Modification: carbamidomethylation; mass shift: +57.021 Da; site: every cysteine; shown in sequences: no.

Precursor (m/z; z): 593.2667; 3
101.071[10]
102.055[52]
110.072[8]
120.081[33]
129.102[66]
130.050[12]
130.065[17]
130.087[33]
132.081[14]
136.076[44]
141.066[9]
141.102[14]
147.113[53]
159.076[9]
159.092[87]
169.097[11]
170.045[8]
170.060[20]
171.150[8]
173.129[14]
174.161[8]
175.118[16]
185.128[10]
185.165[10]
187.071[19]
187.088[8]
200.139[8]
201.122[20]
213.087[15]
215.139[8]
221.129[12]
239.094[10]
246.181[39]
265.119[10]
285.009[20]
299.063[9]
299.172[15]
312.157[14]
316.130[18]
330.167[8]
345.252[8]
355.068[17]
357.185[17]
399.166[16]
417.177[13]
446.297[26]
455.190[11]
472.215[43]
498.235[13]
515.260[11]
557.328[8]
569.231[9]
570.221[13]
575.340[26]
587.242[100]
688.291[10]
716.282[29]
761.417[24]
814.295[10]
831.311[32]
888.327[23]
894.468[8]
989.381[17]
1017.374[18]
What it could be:
- RAEDDEDGEWETVVK: almost certain, 99%
Molecular formula: C74H112N20O31; Calculated monoisotopic mass: 1776.7802 Da; Explained intensity: 68%; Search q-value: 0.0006; Species: Drosophila melanogaster; Precursor neutral mass: 1776.778 Da
Assigned peaks:
mz,ion
587.242,b5
159.092,W immonium
129.102,y1-H2O
147.113,y1
102.055,E immonium
472.215,b4
246.181,y2
130.087,y1-NH3
831.311,b7
716.282,b6
575.340,y5
446.297,y4
761.417,y6
888.327,b8
201.122,int(TV)
187.071,int(GE)
316.130,int(EW)
1017.374,b9
989.381,a9
357.185,b3
399.166,int(WET-H2O)
312.157,int(ETV-H2O)
173.129,y3++
417.177,int(WET)
570.221,b5-NH3
455.190,b4-NH3
688.291,a6
159.076,int(GE-CO)
569.231,b5-H2O
330.167,int(ETV)
345.252,y3
215.139,y4-NH3++
557.328,y5-H2O

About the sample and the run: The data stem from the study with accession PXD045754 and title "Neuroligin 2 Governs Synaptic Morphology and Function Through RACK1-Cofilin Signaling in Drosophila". The biological material was derived from Drosophila melanogaster. Proteins were digested with trypsin. Instrument: Q Exactive (fragmentation by HCD).